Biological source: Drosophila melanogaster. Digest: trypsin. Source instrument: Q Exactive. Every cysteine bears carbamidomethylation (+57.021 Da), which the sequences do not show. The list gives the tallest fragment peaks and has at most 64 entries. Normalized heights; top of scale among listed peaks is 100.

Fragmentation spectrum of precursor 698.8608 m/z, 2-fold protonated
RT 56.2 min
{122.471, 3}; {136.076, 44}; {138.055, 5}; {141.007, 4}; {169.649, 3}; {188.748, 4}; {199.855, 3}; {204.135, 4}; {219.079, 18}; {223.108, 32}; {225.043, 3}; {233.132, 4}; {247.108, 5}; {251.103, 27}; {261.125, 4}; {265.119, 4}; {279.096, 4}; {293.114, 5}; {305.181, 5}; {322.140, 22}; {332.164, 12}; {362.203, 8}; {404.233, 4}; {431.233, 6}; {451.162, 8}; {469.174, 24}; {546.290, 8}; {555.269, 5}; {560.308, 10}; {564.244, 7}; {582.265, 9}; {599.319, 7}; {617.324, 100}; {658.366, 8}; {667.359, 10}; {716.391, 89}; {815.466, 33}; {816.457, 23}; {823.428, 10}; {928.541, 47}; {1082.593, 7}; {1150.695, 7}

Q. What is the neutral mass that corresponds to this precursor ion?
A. 1395.707 Da, obtained as 2 × (m/z − 1.00728).

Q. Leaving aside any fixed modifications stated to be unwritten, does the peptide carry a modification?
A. Reportable modification: yes; oxidation on M4.

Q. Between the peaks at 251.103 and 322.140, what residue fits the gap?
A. The gap equals 71.037 and corresponds to alanine (A), which has a residue mass of 71.037.

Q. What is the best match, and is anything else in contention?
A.
1. SYAM(+15.99)LVVGPTGTGK - 99%

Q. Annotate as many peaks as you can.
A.
immonium Y 136.076
y2 204.135
internal AM(+15.99) 219.079
a2 223.108
internal M(+15.99)L-CO 233.132
b2 251.103
internal M(+15.99)L 261.125
y3 305.181
b3 322.140
internal AM(+15.99)L 332.164
y4 362.203
internal AM(+15.99)LV 431.233
b4-H2O 451.162
b4 469.174
y6 560.308
b5-H2O 564.244
b5 582.265
y7-H2O 599.319
y7 617.324
y8 716.391
y9 815.466
y10 928.541